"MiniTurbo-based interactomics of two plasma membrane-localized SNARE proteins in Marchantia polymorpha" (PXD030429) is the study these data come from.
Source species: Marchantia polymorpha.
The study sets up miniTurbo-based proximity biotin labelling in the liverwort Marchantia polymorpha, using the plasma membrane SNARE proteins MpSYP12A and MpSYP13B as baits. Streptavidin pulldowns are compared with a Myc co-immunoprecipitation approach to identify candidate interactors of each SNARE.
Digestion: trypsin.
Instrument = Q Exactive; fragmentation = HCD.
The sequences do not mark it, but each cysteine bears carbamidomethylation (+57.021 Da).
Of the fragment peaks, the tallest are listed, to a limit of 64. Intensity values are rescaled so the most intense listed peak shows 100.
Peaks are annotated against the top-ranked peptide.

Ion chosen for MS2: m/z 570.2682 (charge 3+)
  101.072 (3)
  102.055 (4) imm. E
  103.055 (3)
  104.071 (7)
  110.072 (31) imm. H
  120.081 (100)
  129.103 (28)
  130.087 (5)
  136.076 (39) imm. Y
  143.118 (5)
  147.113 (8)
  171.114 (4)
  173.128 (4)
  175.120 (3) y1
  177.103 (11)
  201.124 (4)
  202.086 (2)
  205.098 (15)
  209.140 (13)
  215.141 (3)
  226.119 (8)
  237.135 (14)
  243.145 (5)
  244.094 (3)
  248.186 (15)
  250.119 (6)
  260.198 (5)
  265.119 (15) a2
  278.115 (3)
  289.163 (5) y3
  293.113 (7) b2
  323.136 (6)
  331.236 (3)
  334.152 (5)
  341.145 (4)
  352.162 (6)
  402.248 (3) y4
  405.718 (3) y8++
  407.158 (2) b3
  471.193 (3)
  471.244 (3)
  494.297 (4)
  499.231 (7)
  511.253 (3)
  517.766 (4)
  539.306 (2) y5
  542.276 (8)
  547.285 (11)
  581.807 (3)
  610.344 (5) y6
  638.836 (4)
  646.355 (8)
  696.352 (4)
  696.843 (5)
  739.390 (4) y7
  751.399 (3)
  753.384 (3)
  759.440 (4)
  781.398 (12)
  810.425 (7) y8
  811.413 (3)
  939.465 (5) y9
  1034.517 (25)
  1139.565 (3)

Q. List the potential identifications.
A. YENYSLEAEAHIGGR [secure]
Likely co-fragmented peptide: FGLDNKPADQEYALK [z=3] - 147.113: y1 | 205.098: b2 | 260.198: y2 | 331.236: y3 | 494.297: y4 | 751.399: y6 | 1034.517: y9